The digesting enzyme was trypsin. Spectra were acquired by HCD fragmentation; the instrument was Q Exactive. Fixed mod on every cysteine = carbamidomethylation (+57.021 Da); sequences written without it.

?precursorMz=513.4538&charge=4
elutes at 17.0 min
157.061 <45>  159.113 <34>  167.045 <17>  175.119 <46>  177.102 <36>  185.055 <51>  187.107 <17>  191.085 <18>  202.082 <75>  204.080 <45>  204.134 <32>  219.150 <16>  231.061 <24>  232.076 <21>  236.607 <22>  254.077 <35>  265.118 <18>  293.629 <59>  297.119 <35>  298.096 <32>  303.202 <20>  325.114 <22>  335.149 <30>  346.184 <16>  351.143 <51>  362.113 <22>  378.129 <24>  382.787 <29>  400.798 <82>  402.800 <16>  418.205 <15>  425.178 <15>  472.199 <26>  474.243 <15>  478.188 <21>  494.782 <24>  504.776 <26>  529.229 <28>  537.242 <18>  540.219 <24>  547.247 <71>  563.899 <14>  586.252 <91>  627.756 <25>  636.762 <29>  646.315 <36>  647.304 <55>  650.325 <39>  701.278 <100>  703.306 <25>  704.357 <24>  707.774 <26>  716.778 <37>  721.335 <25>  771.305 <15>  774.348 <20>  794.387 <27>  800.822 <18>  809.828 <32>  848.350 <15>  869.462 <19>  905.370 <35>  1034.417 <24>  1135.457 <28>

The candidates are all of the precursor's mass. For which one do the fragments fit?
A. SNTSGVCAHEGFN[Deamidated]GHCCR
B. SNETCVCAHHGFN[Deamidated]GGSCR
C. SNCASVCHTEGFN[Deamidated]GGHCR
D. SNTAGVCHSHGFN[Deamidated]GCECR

C, namely SNCASVCHTEGFN[Deamidated]GGHCR. Number of matched b and y ions: 3 for A, 3 for B, 21 for C and 3 for D.

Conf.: 0.99
Ion assignments:
* 159.113 = int(SV-CO)
* 175.119 = y1
* 185.055 = b2-NH3
* 187.107 = int(SV)
* 202.082 = b2
* 204.080 = int(CA-CO)
* 232.076 = int(CA)
* 236.607 = y3++
* 265.118 = y4++
* 293.629 = y5++
* 298.096 = int(CH)
* 335.149 = y2
* 351.143 = y6++
* 362.113 = b3
* 425.178 = int(HTEG)
* 478.188 = y12+++
* 529.229 = y4
* 540.219 = y14+++
* 563.899 = y15+++
* 586.252 = y5
* 627.756 = y11-H2O++
* 636.762 = y11++
* 701.278 = y6
* 707.774 = y12-H2O++
* 716.778 = y12++
* 800.822 = y14-H2O++
* 809.828 = y14++
* 848.350 = y7
* 905.370 = y8
* 1034.417 = y9
* 1135.457 = y10